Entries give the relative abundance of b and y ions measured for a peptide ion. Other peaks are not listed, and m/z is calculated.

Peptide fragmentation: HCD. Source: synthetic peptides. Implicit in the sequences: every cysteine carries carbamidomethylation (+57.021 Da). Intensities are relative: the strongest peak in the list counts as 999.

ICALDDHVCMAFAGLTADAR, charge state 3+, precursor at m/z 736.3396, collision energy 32
175.119 [150] y1
246.156 [999] y2
274.122 [380] b2
345.159 [170] b3
361.183 [90] y3
413.182 [60] b7(2+)
432.220 [150] y4
533.268 [450] y5
542.731 [170] b9(2+)
608.251 [40] b10(2+)
643.770 [70] b11(2+)
646.352 [140] y6
703.373 [979] y7
760.361 [100] y14(2+)
774.410 [719] y8
817.874 [50] y15(2+)
825.356 [80] b7
875.388 [60] y16(2+)
921.479 [500] y9
924.424 [90] b8
931.930 [70] y17(2+)
967.448 [340] y18(2+)
992.516 [260] y10
1047.464 [200] y19(2+)
1084.455 [90] b9
1123.556 [160] y11
1215.495 [50] b10
1283.587 [370] y12
1286.533 [220] b11
1382.656 [150] y13
1504.638 [30] b13

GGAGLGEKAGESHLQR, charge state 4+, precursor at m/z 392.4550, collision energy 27
115.050 [100] b2
175.119 [50] y1
186.087 [40] b3
243.109 [20] b4
277.164 [60] y4(2+)
303.178 [80] y2
320.680 [140] y5(2+)
342.521 [30] y9(3+)
404.542 [290] y11(3+)
413.712 [70] y7(2+)
416.262 [180] y3
442.237 [210] y12(3+)
449.230 [140] y8(2+)
461.244 [999] y13(3+)
484.923 [360] y14(3+)
503.930 [60] y15(3+)
513.278 [160] y9(2+)
542.257 [20] b7
553.320 [50] y4
577.799 [40] y10(2+)
606.310 [420] y11(2+)
640.353 [60] y5
662.852 [40] y12(2+)
670.352 [20] b8
691.363 [60] y13(2+)
769.395 [20] y6
826.417 [70] y7
897.454 [70] y8

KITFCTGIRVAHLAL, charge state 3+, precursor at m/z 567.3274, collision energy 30
132.102 [140] y1
203.139 [140] y2
242.186 [60] b2
316.223 [20] y3
539.297 [20] b9(2+)
605.840 [40] y11(2+)
624.350 [190] b11(2+)
650.333 [30] b5
679.374 [180] y12(2+)
692.880 [999] b12(2+)
729.898 [340] y13(2+)
749.422 [140] b13(2+)
784.940 [50] b14(2+)
786.440 [170] y14(2+)
949.594 [20] y9
1050.642 [20] y10
1210.672 [20] y11
1247.693 [20] b11